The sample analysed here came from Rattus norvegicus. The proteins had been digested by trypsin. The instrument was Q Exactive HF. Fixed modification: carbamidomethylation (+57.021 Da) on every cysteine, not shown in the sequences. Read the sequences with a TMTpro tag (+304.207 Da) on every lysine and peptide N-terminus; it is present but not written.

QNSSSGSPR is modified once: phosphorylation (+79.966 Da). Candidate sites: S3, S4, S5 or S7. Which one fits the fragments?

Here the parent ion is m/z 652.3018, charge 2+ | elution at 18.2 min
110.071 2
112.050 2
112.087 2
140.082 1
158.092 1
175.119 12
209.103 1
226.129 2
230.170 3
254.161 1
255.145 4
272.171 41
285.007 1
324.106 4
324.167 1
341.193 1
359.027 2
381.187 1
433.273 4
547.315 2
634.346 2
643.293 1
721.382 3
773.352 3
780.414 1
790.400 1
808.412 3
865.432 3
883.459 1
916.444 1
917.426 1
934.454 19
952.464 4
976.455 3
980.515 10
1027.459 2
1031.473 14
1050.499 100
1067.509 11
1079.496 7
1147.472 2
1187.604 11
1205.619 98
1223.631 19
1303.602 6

The location is S7: QNSSSGS(+79.97)PR. Placement on S7 fits b5 at 808.412 and b6 at 865.432; placement on S5 does not. The fragment evidence, b4 at 721.382, b5 at 808.412 and b6 at 865.432, agrees with S7 but not with S4. S7 fits b4 at 721.382, b5 at 808.412 and b6 at 865.432; the alternative, S3, fails to.

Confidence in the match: 0.99
Interpreted peaks: 112.087 (imm. R-17), 158.092 (y1-17), 175.119 (y1), 254.161 (y2-18), 255.145 (y2-17), 272.171 (y2), 341.193 (y3-98), 433.273 (b1), 547.315 (b2), 634.346 (b3), 643.293 (parent-18^2), 721.382 (b4), 773.352 (y8-98), 780.414 (a5), 790.400 (b5-18), 808.412 (b5), 865.432 (b6), 934.454 (b7-98), 1303.602 (parent)